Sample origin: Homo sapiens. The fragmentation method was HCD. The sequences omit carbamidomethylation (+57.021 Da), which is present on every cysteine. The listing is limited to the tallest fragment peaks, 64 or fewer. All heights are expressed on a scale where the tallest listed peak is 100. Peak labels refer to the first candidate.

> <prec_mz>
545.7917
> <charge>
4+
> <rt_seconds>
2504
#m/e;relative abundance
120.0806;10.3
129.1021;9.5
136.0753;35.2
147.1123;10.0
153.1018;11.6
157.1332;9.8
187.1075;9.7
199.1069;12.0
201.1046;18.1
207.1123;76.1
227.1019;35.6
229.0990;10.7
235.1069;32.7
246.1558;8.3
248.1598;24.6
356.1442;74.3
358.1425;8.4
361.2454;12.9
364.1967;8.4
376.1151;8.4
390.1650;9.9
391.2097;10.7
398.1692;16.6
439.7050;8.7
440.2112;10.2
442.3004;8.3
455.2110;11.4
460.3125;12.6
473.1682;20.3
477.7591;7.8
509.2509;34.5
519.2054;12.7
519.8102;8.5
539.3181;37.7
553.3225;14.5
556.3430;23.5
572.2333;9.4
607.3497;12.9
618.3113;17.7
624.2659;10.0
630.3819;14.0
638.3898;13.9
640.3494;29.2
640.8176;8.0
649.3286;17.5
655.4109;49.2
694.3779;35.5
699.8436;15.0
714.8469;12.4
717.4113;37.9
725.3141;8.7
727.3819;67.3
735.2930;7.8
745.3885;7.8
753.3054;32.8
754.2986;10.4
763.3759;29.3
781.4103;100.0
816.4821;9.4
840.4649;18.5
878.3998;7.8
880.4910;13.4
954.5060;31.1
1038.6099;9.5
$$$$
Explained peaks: y2 +AR (246.16), y5 +GHI (553.32), y6 +S (640.35), y7 +S (727.38), y7^2 (364.20), y8 +L (840.46), y9 +N (954.51), y9^2 (477.76), y12^2 +EDV (649.33), y13^2 +M (714.85), y14^2 +P (763.38), y14^3 (509.25), b4 (442.30), b5 +N (556.34), b6 +V (655.41), y12-17^2 (640.82), b2-17 (199.11), b5-17 (539.32), b6-17 (638.39), int(PME) (358.14), int(MED) (376.12), int(PMED) (473.17), int(PMEDV) (572.23)
Ranking:
* KSLLNVPMEDVNLSSGHIAR 0.99
Theoretical neutral mass: 2179.1419 Da; Cleavages seen: 11 of 19; Protein match: MORC family CW-type zinc finger protein 1 (MORC1, Q86VD1); Residues: 774-793; Species: Homo sapiens; Measured neutral mass: 2179.138 Da